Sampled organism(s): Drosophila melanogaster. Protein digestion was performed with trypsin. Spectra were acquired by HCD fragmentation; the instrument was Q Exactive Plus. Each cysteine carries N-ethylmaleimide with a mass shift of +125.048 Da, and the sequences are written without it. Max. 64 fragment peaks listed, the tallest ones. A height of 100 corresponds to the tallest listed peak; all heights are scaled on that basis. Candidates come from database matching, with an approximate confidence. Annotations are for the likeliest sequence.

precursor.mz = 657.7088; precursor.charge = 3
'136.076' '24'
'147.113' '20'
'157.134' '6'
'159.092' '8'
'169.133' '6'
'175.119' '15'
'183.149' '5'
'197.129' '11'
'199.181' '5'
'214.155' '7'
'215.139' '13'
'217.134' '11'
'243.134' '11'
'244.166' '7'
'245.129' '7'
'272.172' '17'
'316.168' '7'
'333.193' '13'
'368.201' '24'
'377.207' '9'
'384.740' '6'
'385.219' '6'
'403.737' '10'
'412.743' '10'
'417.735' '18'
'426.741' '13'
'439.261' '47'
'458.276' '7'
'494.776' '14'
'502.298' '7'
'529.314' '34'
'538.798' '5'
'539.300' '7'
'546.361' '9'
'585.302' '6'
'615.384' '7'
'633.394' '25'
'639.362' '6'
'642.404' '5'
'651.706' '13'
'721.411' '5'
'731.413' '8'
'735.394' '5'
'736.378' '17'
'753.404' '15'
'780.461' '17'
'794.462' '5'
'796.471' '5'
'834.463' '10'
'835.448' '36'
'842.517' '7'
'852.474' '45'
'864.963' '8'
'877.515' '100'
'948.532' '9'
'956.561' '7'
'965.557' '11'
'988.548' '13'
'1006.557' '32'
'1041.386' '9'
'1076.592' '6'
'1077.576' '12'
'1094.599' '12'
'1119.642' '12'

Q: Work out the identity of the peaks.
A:
m/z 147.11: y(1)
m/z 197.13: TL-H2O internal
m/z 214.16: a(2)
m/z 215.14: TL internal
m/z 217.13: PF-CO internal
m/z 243.13: IE internal
m/z 245.13: PF internal
m/z 368.20: b(6)-H2O++
m/z 377.21: b(6)++
m/z 417.74: b(7)-H2O++
m/z 426.74: b(7)++
m/z 439.26: y(8)++
m/z 494.78: y(9)-H2O++
m/z 538.80: b(9)-H2O++
m/z 539.30: b(9)-H2O++ M+1
m/z 546.36: y(5)
m/z 615.38: y(6)-H2O
m/z 633.39: y(6)
m/z 639.36: b(5)
m/z 651.71: parent-H2O+++
m/z 735.39: b(6)-H2O
m/z 736.38: b(6)-NH3
m/z 753.40: b(6)
m/z 780.46: y(7)
m/z 834.46: b(7)-H2O
m/z 835.45: b(7)-NH3
m/z 852.47: b(7)
m/z 877.52: y(8)
m/z 948.53: b(8)-NH3
m/z 965.56: b(8)
m/z 988.55: y(9)-H2O
m/z 1006.56: y(9)
m/z 1076.59: b(9)-H2O
m/z 1077.58: b(9)-NH3
m/z 1094.60: b(9)
m/z 1119.64: y(10)

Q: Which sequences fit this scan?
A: QLFHLNVIEPFSGTLKK
Probability correct: 99%

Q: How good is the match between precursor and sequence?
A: The expected m/z is 657.7069, making the error +2.9 ppm.